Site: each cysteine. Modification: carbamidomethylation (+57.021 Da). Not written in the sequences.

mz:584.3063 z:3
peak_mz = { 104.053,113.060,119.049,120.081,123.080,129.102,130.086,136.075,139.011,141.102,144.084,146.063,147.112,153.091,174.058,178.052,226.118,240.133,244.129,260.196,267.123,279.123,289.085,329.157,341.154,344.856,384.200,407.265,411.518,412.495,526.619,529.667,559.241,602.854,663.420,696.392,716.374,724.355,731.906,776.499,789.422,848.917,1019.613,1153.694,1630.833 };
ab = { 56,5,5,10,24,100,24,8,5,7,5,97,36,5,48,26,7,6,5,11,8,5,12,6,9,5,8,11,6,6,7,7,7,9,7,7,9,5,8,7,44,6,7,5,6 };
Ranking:
1. (ac)-MDADKEKDLQKFLK, probability 0.99
Mods: acetylation on the N-terminus; Intensity explained: 70%; Residues whose order the peaks leave open: D4-E6, K7-D8, Q10-K11
Marked peaks:
M immonium	104.05
F immonium	120.08
y1-18	129.10
y1-17	130.09
a1	146.06
y1	147.11
b1	174.06
DK internal	244.13
y2	260.20
b2	289.09
y3	407.27
y13(3+)	526.62
y5	663.42
y11(2+)	696.39
y12(2+)	731.91
y6	776.50
y13(2+)	789.42
y8	1019.61

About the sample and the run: Sample species: Homo sapiens. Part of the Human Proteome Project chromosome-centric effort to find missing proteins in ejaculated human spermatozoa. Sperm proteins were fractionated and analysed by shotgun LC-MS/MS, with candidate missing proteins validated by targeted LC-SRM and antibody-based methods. Sample conditions: material: ejaculated spermatozoa. Digestion was done with trypsin. The technique used to fragment the peptides was HCD.